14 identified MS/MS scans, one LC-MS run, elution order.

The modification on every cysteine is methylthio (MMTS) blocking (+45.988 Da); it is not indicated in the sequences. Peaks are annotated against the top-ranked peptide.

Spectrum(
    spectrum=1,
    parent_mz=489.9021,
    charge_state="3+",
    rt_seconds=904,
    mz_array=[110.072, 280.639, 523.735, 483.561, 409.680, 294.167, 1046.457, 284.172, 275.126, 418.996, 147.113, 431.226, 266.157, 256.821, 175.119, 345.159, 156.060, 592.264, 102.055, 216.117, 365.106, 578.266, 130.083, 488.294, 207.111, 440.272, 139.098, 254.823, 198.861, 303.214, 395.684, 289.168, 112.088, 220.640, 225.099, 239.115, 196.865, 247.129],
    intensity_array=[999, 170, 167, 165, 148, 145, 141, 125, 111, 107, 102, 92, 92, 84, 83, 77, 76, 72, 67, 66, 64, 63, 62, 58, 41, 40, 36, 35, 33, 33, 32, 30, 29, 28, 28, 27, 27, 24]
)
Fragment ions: Imm-E 102.06 | Imm-H 110.07 | Imm-R-NH3 112.09 | y1 147.11 | b3-H2O 2+ 207.11 | b3 2+ 216.12 | HH-CO internal 247.13 | HH internal 275.13 | b4 2+ 280.64 | y2 284.17 | b2 294.17 | b5 2+ 345.16 | b6 2+ 409.68 | b3 431.23 | p-H2O 3+ 483.56 | b8 2+ 523.74 | y9-H2O 2+ 578.27 | b9 2+ 592.26 | b8 1046.46
Plausible peptides:
#1 RHHEEEIDHHK as its M+1 isotope (0.99)
Formula: C61H91N23O20; Monoisotopic mass: 1465.6811 Da; Protein match: ATPase inhibitor, mitochondrial (ATPIF1, A0A8V0YY44); Neutral mass: 1466.684 Da (M+1 peak)

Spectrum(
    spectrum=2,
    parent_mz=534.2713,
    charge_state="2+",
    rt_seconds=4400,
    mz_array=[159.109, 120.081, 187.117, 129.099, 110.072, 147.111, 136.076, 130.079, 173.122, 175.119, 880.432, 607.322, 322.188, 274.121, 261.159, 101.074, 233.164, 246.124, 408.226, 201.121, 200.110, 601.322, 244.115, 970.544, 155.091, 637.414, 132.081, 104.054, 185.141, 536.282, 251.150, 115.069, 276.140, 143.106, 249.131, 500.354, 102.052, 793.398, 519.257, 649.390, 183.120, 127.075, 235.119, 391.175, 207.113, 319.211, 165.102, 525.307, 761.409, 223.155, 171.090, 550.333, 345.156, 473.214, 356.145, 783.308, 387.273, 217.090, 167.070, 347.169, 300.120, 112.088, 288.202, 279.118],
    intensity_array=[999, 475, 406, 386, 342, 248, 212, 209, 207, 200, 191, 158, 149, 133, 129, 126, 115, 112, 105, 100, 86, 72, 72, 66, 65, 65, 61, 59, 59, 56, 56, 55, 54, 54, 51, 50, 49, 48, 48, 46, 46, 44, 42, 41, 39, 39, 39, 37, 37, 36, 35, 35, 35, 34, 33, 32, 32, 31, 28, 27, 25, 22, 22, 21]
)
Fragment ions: Imm-F 120.08 | y1 147.11 | y2 261.16 | SWA internal 345.16 | AQF internal 347.17 | y3 408.23 | SWAQ internal 473.21 | y4-NH3 519.26 | y4 536.28 | y5 607.32 | y6 793.40 | y7 880.43
Plausible peptides:
#1 SVSWAQFNK as its M+1 isotope (0.99)
Formula: C49H71N13O14; Monoisotopic mass: 1065.5243 Da; Protein match: Signal transducer and activator of transcription (STAT6, A0A8V1A4W2); Neutral mass: 1066.528 Da (M+1 peak)

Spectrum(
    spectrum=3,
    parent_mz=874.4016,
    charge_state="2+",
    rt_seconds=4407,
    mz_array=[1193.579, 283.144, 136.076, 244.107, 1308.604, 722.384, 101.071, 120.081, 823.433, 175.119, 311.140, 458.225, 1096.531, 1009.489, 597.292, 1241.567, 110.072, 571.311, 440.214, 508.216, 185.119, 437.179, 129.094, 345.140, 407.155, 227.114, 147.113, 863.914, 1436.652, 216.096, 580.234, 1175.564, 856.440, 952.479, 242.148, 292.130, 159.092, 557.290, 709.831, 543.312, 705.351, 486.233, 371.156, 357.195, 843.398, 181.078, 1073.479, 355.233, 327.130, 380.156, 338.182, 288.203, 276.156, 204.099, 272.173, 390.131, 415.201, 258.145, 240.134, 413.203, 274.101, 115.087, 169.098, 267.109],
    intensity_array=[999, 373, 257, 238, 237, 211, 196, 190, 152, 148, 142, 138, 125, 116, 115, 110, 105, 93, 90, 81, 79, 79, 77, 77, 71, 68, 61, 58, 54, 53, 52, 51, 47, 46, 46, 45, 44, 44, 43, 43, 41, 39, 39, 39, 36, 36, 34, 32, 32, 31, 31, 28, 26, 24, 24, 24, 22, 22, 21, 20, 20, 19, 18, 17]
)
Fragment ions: Imm-Q 101.07 | Imm-F 120.08 | Imm-Y 136.08 | y1 175.12 | a2 283.14 | YQ internal 292.13 | b2 311.14 | y2 338.18 | PSGE internal 371.16 | YQD internal 407.16 | y11 2+ 597.29 | y6-NH3 705.35 | y13-H2O 2+ 709.83 | y6 722.38 | y7 823.43 | y8 952.48 | y9 1009.49 | y10 1096.53 | y11-H2O 1175.56 | y11 1193.58 | y12 1308.60 | y13 1436.65
Plausible peptides:
#1 FYQDPSGETPSSLYR as its M+1 isotope (0.99)
Formula: C78H111N19O27; Monoisotopic mass: 1745.7897 Da; Protein match: THO complex subunit 2 (THOC2, A0A8V0YJR6); Neutral mass: 1746.789 Da (M+1 peak)

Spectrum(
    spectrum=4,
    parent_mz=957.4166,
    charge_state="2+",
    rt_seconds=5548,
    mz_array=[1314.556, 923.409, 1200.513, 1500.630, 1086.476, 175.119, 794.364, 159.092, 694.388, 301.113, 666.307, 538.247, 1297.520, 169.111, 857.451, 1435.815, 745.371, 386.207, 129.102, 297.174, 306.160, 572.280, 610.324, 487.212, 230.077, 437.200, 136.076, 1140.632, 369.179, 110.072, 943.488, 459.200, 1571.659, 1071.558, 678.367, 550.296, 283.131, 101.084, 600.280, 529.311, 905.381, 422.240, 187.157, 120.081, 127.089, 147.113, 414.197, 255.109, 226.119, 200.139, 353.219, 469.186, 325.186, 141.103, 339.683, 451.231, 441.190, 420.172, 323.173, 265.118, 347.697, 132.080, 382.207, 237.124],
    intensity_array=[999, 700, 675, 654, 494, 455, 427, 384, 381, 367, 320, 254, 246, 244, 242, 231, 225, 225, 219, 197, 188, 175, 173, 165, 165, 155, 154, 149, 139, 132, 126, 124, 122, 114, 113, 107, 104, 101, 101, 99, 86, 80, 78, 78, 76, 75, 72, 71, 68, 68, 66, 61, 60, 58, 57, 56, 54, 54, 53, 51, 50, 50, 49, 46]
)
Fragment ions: Imm-Y 136.08 | Imm-W 159.09 | y1 175.12 | N(deam)GG internal 230.08 | N(deam)GGA internal 301.11 | y2 306.16 | b5 414.20 | y3-NH3 420.17 | y3 437.20 | EQQT internal 487.21 | y4 538.25 | a6 572.28 | b6 600.28 | y5 666.31 | y6 794.36 | y7 923.41 | y8 1086.48 | y9 1200.51 | y10-NH3 1297.52 | y10 1314.56 | y11 1500.63 | y12 1571.66
Plausible peptides:
#1 LN(deam)GGAWNNYEQQTMMR (0.98)
Formula: C80H120N24O27S2; Monoisotopic mass: 1912.8196 Da; Mass error: -0.5 ppm; Protein match: Endonuclease domain containing 1 (K123, A0A8V0XPK6); Neutral mass: 1912.819 Da

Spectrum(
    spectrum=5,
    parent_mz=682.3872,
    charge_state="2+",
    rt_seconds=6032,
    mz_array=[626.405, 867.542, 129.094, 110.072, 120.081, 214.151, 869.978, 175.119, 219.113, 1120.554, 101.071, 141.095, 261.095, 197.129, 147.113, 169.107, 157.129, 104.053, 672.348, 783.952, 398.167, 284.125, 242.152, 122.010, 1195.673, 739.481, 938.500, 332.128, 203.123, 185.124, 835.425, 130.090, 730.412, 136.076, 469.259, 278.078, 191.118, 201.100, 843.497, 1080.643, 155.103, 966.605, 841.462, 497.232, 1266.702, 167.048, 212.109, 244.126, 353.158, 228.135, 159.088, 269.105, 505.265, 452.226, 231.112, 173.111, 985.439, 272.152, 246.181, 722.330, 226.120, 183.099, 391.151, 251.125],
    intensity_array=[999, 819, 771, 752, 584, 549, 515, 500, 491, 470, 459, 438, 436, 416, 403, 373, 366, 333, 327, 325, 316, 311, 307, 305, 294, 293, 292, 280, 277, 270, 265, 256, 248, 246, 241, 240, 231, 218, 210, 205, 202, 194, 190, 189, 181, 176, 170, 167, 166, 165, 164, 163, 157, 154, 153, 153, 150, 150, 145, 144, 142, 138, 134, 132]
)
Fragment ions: Imm-Q 101.07 | y1 175.12 | b3 284.13 | b4 398.17 | b5 497.23 | y5 626.41 | y6 739.48 | b8 835.43 | y7 867.54 | y8 966.61 | y9 1080.64 | y10 1195.67 | y11 1266.70
Plausible peptides:
#1 PADNVQIPQLIR (0.99)
Formula: C60H102N18O18; Monoisotopic mass: 1362.7619 Da; Mass error: -1.5 ppm; Protein match: Translocation protein SEC63 homolog (SEC63, A0A8V0YP44); Neutral mass: 1362.760 Da

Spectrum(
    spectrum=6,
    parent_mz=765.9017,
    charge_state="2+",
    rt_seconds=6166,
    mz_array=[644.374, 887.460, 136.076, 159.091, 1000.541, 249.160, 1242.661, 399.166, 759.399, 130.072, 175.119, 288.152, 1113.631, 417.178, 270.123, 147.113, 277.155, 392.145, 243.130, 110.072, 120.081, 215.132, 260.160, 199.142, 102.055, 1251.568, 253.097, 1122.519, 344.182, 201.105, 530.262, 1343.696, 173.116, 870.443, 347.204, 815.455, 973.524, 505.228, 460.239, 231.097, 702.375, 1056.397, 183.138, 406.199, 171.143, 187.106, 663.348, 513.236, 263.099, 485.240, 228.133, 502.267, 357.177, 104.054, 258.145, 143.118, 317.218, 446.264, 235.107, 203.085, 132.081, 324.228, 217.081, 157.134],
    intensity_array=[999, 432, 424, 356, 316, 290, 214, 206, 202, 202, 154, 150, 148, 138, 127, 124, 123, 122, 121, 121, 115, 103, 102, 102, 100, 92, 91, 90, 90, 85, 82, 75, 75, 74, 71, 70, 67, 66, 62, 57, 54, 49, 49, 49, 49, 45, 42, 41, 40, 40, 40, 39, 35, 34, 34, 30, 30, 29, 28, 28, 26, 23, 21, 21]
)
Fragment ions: Imm-E 102.06 | Imm-W 159.09 | y1 175.12 | TE internal 231.10 | b2-H2O 270.12 | TEL internal 344.18 | y3 347.20 | LQD internal 357.18 | b3-H2O 399.17 | b3 417.18 | a4 502.27 | b4 530.26 | y6 644.37 | y7 759.40 | y8 887.46 | y9 1000.54 | y10 1113.63 | y11 1242.66
Plausible peptides:
#1 WTELLQDPSIATR as its M+1 isotope (0.99)
Formula: C68H108N18O22; Monoisotopic mass: 1528.7886 Da; Neutral mass: 1529.789 Da (M+1 peak)

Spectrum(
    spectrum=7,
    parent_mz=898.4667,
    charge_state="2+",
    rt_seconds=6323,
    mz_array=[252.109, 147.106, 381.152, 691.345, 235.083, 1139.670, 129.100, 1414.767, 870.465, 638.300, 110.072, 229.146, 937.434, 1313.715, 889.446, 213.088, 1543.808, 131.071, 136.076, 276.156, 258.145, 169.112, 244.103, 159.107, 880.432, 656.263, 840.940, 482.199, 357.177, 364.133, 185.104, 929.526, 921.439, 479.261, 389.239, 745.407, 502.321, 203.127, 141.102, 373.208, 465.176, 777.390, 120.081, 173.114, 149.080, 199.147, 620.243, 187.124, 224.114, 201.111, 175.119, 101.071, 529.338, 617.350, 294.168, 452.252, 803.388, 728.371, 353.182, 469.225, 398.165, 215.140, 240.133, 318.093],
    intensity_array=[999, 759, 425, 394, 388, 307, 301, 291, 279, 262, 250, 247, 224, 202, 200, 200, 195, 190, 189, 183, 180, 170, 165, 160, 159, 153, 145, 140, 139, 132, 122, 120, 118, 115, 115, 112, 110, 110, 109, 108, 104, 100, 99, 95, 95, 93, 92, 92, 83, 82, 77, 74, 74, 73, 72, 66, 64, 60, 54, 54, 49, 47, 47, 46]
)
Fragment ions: Imm-Q 101.07 | Imm-H 110.07 | y1-H2O 129.10 | a2 224.11 | b2-NH3 235.08 | b2 252.11 | y2-H2O 258.15 | y2 276.16 | LQD internal 357.18 | b3 381.15 | y3 389.24 | b4-NH3 465.18 | b9 2+ 469.23 | b4 482.20 | y4 502.32 | y5 617.35 | b12-H2O 2+ 638.30 | b6 656.26 | y6-NH3 728.37 | y6 745.41 | y15 2+ 840.94 | p-NH3 2+ 889.45 | y8 929.53 | b9 937.43 | y10 1139.67 | y12 1313.72 | y13 1414.77 | y14 1543.81
Plausible peptides:
#1 NHETSSPLALQDLIEK as its M+1 isotope (0.99)
Formula: C77H127N21O28; Monoisotopic mass: 1793.9159 Da; Protein match: Protein transport protein Sec31A (SEC31B, A0A8V0ZFZ7); Neutral mass: 1794.919 Da (M+1 peak)

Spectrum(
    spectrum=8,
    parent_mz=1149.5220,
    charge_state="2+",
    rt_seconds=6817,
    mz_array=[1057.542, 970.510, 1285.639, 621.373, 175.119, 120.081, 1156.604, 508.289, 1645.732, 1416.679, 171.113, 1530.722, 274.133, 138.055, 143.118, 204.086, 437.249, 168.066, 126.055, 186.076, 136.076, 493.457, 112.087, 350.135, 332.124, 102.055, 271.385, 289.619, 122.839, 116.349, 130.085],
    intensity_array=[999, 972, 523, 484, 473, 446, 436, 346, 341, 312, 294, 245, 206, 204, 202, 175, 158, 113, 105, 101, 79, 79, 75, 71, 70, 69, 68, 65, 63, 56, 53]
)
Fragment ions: Imm-E 102.06 | Imm-R-NH3 112.09 | Imm-F 120.08 | Imm-Y 136.08 | a2 143.12 | b2 171.11 | y1 175.12 | FDS-H2O internal 332.12 | FDS internal 350.14 | y3 437.25 | y4 508.29 | y5 621.37 | y8 970.51 | y9 1057.54 | y10 1156.60 | y11 1285.64 | y12 1416.68 | y13 1530.72 | y14 1645.73
Plausible peptides:
#1 AVFDSMDNMEVSPHDIAYVR as its M+2 isotope (0.99)
Formula: C99H150N26O33S2; Monoisotopic mass: 2295.0300 Da; Protein match: N-acetyl-D-glucosamine kinase (LOC107051359, A0A8V0Z6C2); Neutral mass: 2297.029 Da (M+2 peak)

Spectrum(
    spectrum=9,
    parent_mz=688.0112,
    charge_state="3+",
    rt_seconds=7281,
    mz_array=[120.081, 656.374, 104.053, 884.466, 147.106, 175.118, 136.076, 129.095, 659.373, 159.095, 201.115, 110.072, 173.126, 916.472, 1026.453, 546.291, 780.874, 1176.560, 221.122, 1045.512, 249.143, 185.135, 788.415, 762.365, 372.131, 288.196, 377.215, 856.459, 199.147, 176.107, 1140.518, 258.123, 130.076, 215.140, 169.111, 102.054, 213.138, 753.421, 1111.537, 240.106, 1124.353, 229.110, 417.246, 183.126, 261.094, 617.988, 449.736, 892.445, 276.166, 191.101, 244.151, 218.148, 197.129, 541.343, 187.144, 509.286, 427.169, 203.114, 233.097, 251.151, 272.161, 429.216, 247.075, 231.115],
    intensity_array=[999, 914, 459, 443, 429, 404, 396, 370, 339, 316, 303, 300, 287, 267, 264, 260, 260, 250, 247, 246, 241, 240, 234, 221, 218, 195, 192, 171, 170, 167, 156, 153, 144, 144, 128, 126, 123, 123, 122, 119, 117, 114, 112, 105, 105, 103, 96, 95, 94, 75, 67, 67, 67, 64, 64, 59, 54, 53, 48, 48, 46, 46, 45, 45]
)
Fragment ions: Imm-E 102.05 | Imm-M 104.05 | y1 175.12 | LSA internal 272.16 | b7 2+ 377.22 | y3 417.25 | y7-H2O 2+ 449.74 | b5 541.34 | y4 546.29 | b6 656.37 | y5 659.37 | b7 753.42 | y6 788.42 | b8 884.47 | y7 916.47 | y8 1045.51 | y9 1176.56
Plausible peptides:
#1 RLSALDPMMEQEIEEIR as its M+2 isotope (0.99)
Formula: C86H146N24O30S2; Monoisotopic mass: 2059.0078 Da; Protein match: Serine/threonine-protein kinase 4 (STK4, Q5ZJK4); Neutral mass: 2061.012 Da (M+2 peak)

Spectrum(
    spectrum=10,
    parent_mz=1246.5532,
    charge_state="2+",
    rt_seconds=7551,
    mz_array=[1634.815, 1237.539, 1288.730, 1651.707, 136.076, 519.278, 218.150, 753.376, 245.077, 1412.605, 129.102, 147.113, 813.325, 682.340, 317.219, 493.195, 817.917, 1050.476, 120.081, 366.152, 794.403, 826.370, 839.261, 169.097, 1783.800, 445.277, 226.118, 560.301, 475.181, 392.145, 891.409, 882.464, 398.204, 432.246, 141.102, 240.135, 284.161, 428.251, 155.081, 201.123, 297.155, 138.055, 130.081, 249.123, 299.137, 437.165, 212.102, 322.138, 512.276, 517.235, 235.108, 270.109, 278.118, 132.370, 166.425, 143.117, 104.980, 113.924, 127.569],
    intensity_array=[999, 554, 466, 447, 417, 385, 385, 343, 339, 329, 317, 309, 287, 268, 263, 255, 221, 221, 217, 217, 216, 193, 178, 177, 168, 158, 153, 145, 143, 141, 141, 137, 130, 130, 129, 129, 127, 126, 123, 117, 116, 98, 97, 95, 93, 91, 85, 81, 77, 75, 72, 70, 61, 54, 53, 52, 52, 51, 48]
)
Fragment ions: Imm-F 120.08 | y1-H2O 129.10 | Imm-Y 136.08 | y1 147.11 | PG internal 155.08 | y2-NH3 201.12 | y2 218.15 | AY internal 235.11 | b2 245.08 | FT internal 249.12 | PGD internal 270.11 | y3 317.22 | AYS internal 322.14 | b3 392.15 | PGDK internal 398.20 | y4 432.25 | AYSD internal 437.17 | b4-H2O 475.18 | b4 493.20 | y5 519.28 | y6 682.34 | y7 753.38 | b14 2+ 813.33 | y15 2+ 817.92 | b7-H2O 839.26 | y19 2+ 1050.48 | p-NH3 2+ 1237.54 | y15 1634.82 | y16 1783.80
Plausible peptides:
#1 DEFTNTCPGDKEIEIAYSDVAK as its M+1 isotope (0.99)
Formula: C106H163N25O40S2; Monoisotopic mass: 2490.0931 Da; Protein match: Chloride intracellular channel 4 (CLIC4, A0A8V0Z0D3); Neutral mass: 2491.092 Da (M+1 peak)

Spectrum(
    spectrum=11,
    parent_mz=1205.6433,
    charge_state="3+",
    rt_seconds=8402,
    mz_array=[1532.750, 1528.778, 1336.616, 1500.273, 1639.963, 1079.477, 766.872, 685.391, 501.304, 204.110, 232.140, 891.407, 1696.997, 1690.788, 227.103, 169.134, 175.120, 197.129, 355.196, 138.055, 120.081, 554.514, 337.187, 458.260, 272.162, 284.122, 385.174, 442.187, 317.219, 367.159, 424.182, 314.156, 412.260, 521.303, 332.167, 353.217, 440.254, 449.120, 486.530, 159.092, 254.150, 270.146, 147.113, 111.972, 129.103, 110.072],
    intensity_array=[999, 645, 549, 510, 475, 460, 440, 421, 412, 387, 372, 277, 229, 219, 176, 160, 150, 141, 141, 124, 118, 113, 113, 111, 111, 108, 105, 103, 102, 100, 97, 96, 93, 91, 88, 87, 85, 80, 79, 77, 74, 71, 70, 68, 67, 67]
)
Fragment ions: a2 129.10 | y1 147.11 | PV-CO internal 169.13 | PV internal 197.13 | PE internal 227.10 | VGP internal 254.15 | GPE internal 284.12 | y3 317.22 | PPAA internal 337.19 | b4-H2O 353.22 | GTPV internal 355.20 | b5-H2O 440.25 | b5 458.26 | y5 501.30 | y7 685.39 | y16 2+ 766.87 | y9 891.41 | y11 1079.48 | y14 1336.62 | y31 2+ 1500.27 | y32 2+ 1528.78 | y16 1532.75 | b17 1639.96 | y18 1690.79 | b18 1697.00
Plausible peptides:
#1 VGLTSVGPPLRPPAAILGPEGTPVGTVTSGCPSPSLGK as its M+2 isotope (0.90)
Formula: C159H266N42O49S2; Monoisotopic mass: 3611.9055 Da; Protein match: Aminomethyltransferase, mitochondrial (AMT, P28337); Neutral mass: 3613.908 Da (M+2 peak)

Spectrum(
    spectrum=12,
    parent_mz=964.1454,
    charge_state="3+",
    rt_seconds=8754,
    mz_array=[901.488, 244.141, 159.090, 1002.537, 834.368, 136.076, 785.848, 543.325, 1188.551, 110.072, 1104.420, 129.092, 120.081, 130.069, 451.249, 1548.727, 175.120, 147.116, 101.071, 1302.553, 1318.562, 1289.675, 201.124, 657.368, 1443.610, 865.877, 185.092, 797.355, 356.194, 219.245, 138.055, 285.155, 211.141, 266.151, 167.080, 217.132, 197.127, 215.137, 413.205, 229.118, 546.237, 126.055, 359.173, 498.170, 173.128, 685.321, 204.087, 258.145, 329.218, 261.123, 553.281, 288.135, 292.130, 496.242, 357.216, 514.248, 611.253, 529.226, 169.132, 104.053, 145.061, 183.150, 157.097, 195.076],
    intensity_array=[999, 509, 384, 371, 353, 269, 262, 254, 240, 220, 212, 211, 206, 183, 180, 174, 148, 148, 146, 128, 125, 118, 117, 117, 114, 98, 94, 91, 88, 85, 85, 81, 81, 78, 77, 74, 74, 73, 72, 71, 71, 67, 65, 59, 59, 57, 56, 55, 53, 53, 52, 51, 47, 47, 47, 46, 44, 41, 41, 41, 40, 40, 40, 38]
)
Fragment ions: Imm-Q 101.07 | Imm-F 120.08 | b2 145.06 | Imm-W 159.09 | y1 175.12 | a4 329.22 | b4 357.22 | PFN internal 359.17 | y8 2+ 451.25 | y5 543.33 | y6 657.37 | y8 901.49 | y9 1002.54 | y11 1289.68
Plausible peptides:
#1 SGVISDTELQQALSN(deam)GTWTPFNPATVR (0.85)
Formula: C126H196N34O44; Monoisotopic mass: 2889.4145 Da; Mass error: -0.0 ppm; Protein match: Programmed cell death protein 6 (PDCD6, F1NHD8); Neutral mass: 2889.414 Da

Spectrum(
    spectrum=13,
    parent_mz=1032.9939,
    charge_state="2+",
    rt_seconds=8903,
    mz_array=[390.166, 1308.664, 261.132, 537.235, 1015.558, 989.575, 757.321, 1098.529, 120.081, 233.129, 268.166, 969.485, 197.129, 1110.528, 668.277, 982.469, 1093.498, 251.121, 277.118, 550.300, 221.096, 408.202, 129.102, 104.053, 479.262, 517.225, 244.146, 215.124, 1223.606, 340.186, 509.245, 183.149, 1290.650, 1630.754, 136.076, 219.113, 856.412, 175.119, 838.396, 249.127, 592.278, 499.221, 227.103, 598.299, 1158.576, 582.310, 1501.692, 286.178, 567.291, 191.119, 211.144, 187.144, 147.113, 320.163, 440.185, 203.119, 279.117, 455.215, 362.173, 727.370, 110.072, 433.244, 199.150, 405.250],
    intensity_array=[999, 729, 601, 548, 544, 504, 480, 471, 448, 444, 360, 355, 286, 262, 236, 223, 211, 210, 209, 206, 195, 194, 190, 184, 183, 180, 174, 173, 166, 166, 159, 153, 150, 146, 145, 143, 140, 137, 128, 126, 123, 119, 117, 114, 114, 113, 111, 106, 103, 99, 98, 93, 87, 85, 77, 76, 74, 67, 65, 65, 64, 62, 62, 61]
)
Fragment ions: Imm-M 104.05 | Imm-F 120.08 | Imm-Y 136.08 | y2 221.10 | PEL internal 340.19 | PYE internal 390.17 | DPEL internal 455.22 | b5 517.23 | PYEF internal 537.24 | PELLE internal 582.31 | b11 2+ 598.30 | PYEFM internal 668.28 | y6 757.32 | b8-H2O 838.40 | b9 969.49 | y17 2+ 982.47 | b10 1098.53 | b12-H2O 1290.65 | b12 1308.66
Plausible peptides:
#1 TN(deam)GKDPELLEPIPYEFMA (0.85)
Formula: C94H141N19O31S; Monoisotopic mass: 2063.9762 Da; Mass error: -1.4 ppm; Protein match: Large ribosomal subunit protein eL21 (RPL21, R4GIQ2); Neutral mass: 2063.973 Da

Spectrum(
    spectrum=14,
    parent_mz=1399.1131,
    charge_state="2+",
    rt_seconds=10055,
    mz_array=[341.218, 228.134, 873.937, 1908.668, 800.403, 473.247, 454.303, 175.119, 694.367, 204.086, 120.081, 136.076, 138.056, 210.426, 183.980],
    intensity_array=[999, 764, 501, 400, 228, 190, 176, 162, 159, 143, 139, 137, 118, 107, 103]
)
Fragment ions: Imm-Y 136.08 | y1 175.12 | b2 228.13 | b3 341.22 | b4 454.30 | y5 473.25 | y8 800.40
Plausible peptides:
#1 INLIYGTISDYCTEQSCPVMSGGPR as its M+1 isotope (0.90)
Formula: C117H186N30O39S5; Monoisotopic mass: 2795.2097 Da; Protein match: MOB kinase activator 3A (MOB3A, A0A1D5PZY9); Neutral mass: 2796.212 Da (M+1 peak)

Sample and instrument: Species sampled: Gallus gallus. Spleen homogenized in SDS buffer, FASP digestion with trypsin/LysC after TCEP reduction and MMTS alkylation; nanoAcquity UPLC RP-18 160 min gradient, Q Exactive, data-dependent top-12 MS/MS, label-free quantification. Sample details: strain: specific-pathogen-free White Leghorn; material: spleen; time: 4 days post-infection. Enzymatic digestion was performed using trypsin. The mass spectrometer was Q Exactive.